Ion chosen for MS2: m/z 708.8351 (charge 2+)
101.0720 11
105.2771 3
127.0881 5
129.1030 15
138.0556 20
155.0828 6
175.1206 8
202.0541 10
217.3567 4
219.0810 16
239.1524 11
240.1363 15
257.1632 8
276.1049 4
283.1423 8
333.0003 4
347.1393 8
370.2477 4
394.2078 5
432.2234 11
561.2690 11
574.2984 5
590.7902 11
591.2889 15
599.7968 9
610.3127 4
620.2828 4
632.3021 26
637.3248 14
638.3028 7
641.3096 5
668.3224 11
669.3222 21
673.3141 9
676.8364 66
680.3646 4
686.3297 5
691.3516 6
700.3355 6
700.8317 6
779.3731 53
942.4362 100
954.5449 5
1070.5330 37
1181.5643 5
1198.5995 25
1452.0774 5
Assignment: AM[Oxidation]QKYFAEQER [high, 99%]
Chemical formula: C61H93N17O20S | Calculated monoisotopic mass: 1415.6503 Da | Bond coverage: 9 of 10 | Source protein: Transcription termination/antitermination protein NusA (nusA, A0A8S0X0F1) | Location: 615-625 | Species: Acididesulfobacillus acetoxydans | Precursor neutral mass: 1415.656 Da | Residues whose order the peaks leave open: Q9-E10
Interpreted peaks:
101.0720 → immonium Q
155.0828 → b2-CH4SO+
175.1206 → y1+
219.0810 → b2+
257.1632 → QK internal
276.1049 → M[Oxidation]Q internal
283.1423 → b3-CH4SO+
347.1393 → b3+
432.2234 → y3+
561.2690 → y4+
574.2984 → b5-CH4SO+
590.7902 → y9-H2O++
591.2889 → y9-NH3++
599.7968 → y9++
620.2828 → b5-H2O+
632.3021 → y5+
638.3028 → b5+
673.3141 → y10++
676.8364 → precursor-CH4SO++
700.3355 → precursor-NH3++
700.8317 → precursor-NH3++ M+1
779.3731 → y6+
942.4362 → y7+
1070.5330 → y8+
1181.5643 → y9-NH3+
1198.5995 → y9+

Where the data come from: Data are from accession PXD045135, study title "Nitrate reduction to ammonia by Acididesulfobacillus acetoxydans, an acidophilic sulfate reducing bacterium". Sampled organism(s): Acididesulfobacillus acetoxydans. Sample conditions: strain: DSM 29876; material: cells; medium: anoxic basal medium with glycerol and yeast extract; time: mid-exponential phase; treatment: sulfate as electron acceptor (20 mM sulfate). Cleavage enzyme: trypsin. The measurements used Orbitrap Exploris 480 as the mass spectrometer and HCD for fragmentation.